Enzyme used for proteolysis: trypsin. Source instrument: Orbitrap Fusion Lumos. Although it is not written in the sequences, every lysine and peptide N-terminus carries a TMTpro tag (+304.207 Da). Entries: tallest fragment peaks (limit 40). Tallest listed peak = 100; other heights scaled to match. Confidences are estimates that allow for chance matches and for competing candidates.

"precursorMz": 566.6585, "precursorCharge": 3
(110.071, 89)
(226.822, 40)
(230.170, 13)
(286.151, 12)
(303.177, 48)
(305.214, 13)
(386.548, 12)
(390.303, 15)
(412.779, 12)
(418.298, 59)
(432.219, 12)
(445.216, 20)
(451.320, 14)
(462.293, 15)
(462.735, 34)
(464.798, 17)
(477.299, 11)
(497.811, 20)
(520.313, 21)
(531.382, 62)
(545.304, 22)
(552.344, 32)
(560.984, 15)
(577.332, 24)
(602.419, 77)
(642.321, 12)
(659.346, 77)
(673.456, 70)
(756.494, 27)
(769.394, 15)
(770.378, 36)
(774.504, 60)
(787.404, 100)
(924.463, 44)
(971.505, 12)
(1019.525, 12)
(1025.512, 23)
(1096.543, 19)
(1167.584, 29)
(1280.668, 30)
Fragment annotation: 303.177 y2+ +QR, 432.219 y3+ +E, 545.304 y4+ +L, 659.346 y5+ +N, 787.404 y6+ +Q, 924.463 y7+ +H, 462.735 y7++, 1025.512 y8+ +T, 1096.543 y9+ +A, 1167.584 y10+ +A, 1280.668 y11+ +I, 418.298 b1+ +I, 531.382 b2+ +I, 602.419 b3+ +A, 673.456 b4+ +A, 774.504 b5+ +T, 520.313 b7++ +HQ, 577.332 b8++ +N, 286.151 y2-NH3+, 642.321 y5-NH3+, 769.394 y6-H2O+, 770.378 y6-NH3+, 756.494 b5-H2O+, 390.303 a1+, 560.984 parent-NH3+++, 110.071 H immonium, 305.214 cleaved tag
Best match: IIAATHQNLEQR, probability 99%
PTMs: only the fixed ones
Share of listed intensity explained: 82%
Bonds covered: 10 of 11
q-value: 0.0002
Measured neutral mass: 1696.954 Da
Residues whose order the peaks leave open: Q11-R12